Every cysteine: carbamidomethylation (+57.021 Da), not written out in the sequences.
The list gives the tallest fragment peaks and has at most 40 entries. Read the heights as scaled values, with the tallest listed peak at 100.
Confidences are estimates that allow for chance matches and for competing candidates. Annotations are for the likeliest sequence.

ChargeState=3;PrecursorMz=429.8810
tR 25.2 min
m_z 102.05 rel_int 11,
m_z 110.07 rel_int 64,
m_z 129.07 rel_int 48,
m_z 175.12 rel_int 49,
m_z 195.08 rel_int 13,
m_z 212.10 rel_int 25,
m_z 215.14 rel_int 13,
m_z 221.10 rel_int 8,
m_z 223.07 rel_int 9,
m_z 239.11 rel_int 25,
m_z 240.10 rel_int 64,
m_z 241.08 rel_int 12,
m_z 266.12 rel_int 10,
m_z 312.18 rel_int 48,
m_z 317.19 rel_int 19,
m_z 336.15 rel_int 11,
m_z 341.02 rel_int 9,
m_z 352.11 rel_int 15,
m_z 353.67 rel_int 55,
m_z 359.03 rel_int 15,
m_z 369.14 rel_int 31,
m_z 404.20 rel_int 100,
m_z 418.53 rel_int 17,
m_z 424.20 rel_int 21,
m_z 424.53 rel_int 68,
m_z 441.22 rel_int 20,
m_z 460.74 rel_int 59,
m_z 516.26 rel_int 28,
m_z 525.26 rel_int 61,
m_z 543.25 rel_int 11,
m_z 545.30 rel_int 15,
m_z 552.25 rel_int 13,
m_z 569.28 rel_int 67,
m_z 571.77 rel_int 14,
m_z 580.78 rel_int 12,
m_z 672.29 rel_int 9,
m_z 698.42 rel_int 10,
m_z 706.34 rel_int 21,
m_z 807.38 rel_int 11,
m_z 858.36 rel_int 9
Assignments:
y1 +R 175.12
y3 +AA 317.19
y5 +DI 545.30
b4 543.25
b5 +E 672.29
b7 +AD 858.36
p-NH3³⁺ 424.20
immonium E 102.05
Best hit: REQEEADIAAR (confidence 0.90)
Modified residues: none
Molecular formula: C51H86N18O21
Calculated monoisotopic mass: 1286.6215 Da
Order not shown by the fragments: R1-E4

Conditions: The sample derives from Homo sapiens. Sample conditions: material: sural nerve tissue, fresh frozen; extract: RIPA buffer then 8 M urea, Bullet Blender; dose: 4700 µg tissue. The enzyme used for digestion was trypsin. MS instrument: Orbitrap Eclipse | fragmentation: HCD.